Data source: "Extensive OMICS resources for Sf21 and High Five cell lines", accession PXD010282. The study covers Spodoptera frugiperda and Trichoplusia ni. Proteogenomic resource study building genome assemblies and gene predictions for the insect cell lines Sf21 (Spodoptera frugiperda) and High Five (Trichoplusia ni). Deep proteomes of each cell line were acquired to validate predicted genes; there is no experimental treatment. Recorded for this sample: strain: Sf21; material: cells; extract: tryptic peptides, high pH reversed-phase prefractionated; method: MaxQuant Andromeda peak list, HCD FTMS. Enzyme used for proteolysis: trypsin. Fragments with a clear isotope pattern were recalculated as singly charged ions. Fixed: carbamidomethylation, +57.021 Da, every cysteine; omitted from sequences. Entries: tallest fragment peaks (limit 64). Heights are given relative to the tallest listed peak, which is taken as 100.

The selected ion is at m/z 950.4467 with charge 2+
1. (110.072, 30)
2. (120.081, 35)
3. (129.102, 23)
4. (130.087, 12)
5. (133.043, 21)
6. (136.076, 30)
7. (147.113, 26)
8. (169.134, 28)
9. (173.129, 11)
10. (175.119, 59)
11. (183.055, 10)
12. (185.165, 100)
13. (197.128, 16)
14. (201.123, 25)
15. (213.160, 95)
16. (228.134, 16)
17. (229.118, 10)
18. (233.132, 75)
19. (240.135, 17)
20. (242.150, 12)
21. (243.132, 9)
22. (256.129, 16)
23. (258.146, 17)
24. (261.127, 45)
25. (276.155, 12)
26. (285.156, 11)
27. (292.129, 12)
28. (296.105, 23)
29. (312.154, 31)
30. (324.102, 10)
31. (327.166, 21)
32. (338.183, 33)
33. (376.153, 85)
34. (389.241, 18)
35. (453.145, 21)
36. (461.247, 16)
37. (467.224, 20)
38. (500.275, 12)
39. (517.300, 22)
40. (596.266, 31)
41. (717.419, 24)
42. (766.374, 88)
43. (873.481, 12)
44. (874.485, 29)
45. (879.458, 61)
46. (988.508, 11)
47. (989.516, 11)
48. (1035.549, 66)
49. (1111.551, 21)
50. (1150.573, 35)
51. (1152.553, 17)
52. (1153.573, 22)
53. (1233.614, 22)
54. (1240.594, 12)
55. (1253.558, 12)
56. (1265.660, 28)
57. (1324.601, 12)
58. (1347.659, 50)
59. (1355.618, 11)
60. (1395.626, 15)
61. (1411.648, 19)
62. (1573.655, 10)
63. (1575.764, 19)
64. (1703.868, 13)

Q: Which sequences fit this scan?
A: M(ox)IDINM(ox)DGVIGIEEYR
Confidence: 99%

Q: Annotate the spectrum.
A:
136.076,immonium Y
175.119,y1
197.128,b2-CH4SO
233.132,a2
261.127,b2
312.154,b3-CH4SO
338.183,y2
376.153,b3
467.224,y3
596.266,y4
766.374,y6
879.458,y7
1035.549,y9
1150.573,y10
1233.614,y11-CH4SO
1347.659,y12-CH4SO
1411.648,y12
1575.764,y14-CH4SO

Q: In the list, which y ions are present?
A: y1, y2, y3, y4, y6, y7, y9, y10 and y12.